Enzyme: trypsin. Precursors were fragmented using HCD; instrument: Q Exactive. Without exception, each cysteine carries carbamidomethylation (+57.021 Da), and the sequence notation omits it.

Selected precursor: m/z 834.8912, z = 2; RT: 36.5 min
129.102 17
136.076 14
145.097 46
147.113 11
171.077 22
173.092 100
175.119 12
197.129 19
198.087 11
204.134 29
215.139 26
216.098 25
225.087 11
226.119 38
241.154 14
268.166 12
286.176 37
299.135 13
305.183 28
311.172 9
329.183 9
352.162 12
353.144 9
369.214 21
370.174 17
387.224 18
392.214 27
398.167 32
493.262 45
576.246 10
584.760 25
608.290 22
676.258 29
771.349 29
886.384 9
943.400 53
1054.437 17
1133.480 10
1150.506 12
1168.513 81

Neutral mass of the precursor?
Evaluating 2 × (m/z − 1.00728) gives 1667.768 Da.

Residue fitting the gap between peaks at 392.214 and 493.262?
Measured gap 101.048 versus residue mass 101.048: a match to threonine (T).

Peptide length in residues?
16 residues in total.

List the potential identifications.
TAITNPQGDYDTSTGK
Probability correct: 99%

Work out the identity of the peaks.
m/z 129.102: y1-H2O
m/z 136.076: imm Y
m/z 145.097: a2
m/z 147.113: y1
m/z 173.092: b2
m/z 197.129: internal IT-H2O
m/z 198.087: internal TN-H2O
m/z 204.134: y2
m/z 215.139: internal IT
m/z 216.098: internal TN
m/z 226.119: internal PQ
m/z 268.166: b3-H2O
m/z 286.176: b3
m/z 305.183: y3
m/z 311.172: internal ITN-H2O
m/z 329.183: internal ITN
m/z 369.214: b4-H2O
m/z 387.224: b4
m/z 392.214: y4
m/z 398.167: internal PQGD
m/z 493.262: y5
m/z 576.246: y11-NH3++
m/z 584.760: y11++
m/z 608.290: y6
m/z 676.258: internal PQGDYD
m/z 771.349: y7
m/z 886.384: y8
m/z 943.400: y9
m/z 1054.437: y10-NH3
m/z 1150.506: y11-H2O
m/z 1168.513: y11

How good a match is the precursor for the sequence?
Against the calculated m/z of 834.8892, the error is +2.4 ppm.

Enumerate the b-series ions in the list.
b2, b3 and b4.

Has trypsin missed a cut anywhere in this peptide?
The peptide contains none.

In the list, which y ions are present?
y1, y2, y3, y4, y5, y6, y7, y8, y9 and y11.